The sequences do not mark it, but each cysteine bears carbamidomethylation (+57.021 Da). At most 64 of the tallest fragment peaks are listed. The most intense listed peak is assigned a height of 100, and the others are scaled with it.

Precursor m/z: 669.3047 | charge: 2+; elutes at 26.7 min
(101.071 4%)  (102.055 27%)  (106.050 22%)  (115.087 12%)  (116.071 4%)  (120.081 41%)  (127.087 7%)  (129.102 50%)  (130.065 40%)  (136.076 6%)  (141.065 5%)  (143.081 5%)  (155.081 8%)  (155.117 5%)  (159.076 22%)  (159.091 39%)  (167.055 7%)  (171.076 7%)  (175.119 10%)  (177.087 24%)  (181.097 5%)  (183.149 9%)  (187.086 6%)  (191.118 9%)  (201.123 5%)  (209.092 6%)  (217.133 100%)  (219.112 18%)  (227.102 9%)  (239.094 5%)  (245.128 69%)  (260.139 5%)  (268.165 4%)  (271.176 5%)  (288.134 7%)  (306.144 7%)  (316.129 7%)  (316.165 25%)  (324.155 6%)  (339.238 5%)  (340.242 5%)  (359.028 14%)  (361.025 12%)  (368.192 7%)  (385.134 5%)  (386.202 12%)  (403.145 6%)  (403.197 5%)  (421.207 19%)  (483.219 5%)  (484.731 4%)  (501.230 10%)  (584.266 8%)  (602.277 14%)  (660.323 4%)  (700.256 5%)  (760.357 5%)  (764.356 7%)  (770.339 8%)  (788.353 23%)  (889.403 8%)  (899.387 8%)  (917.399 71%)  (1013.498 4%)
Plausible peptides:
1. KAADDTWEPFAS - 99%
Elemental formula: C60H84N14O21
Calculated monoisotopic mass: 1336.5935 Da
Precursor mass error: +1.0 ppm
Share of listed intensity explained: 46%
Taxon: Homo sapiens
Peptide ends: one end was not made by the enzyme
Ion assignments: 106.05 y1, 177.09 y2, 324.16 y3, 421.21 y4, 271.18 b3, 386.20 b4, 501.23 b5, 602.28 b6, 788.35 b7, 917.40 b8, 159.08 y2-18, 306.14 y3-18, 403.20 y4-18, 368.19 b4-18, 483.22 b5-18, 584.27 b6-18, 770.34 b7-18, 899.39 b8-18, 760.36 a7, 889.40 a8, 316.17 int(PFA), 403.15 int(ADDT), 102.06 Imm-E, 120.08 Imm-F, 159.09 Imm-W

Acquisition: The sample was prepared from Homo sapiens. Recorded for this sample: material: normal palmar fascia explant tissue; clinical group: normal (carpal tunnel surgery control). The proteins were cleaved with trypsin. The mass spectrometer was Q Exactive.